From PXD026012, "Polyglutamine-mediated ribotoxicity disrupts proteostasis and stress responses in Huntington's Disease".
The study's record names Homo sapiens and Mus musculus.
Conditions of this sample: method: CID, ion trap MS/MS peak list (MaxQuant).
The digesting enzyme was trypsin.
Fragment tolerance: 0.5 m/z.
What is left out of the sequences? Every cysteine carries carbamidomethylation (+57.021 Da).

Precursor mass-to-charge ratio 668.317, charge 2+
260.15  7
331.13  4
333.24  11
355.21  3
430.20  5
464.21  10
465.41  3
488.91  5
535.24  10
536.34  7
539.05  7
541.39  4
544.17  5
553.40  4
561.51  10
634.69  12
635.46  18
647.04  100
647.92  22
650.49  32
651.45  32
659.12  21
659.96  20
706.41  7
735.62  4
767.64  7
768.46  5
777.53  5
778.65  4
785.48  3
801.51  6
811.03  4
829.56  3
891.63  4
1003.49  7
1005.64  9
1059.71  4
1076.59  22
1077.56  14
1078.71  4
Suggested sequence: MQANNAK[Carbamyl]AMSAR
Certainty: high, 90%
Mods: carbamylation on K7; Calculated mass: 1334.6183 Da; Intensity explained: 32%; Cleavages seen: 8 of 11; Source protein: Large ribosomal subunit protein eL29 (RPL29, P47914); Protein positions: 57-68; Organism: Homo sapiens; Residues whose order the peaks leave open: M1-Q2, S10-R12
Assigned peaks: 1076.59 is y10 | 659.12 is parent-H2O^2 | 1077.56 is y10 M+1 | 333.24 is y3 | 464.21 is y4 | 535.24 is y5 | 1005.64 is y9 | 539.05 is y10^2 | 260.15 is b2 | 706.41 is y6 | 1003.49 is b9 | 801.51 is b7 | 777.53 is y7 | 891.63 is y8 | 331.13 is b3 | 541.39 is b5-H2O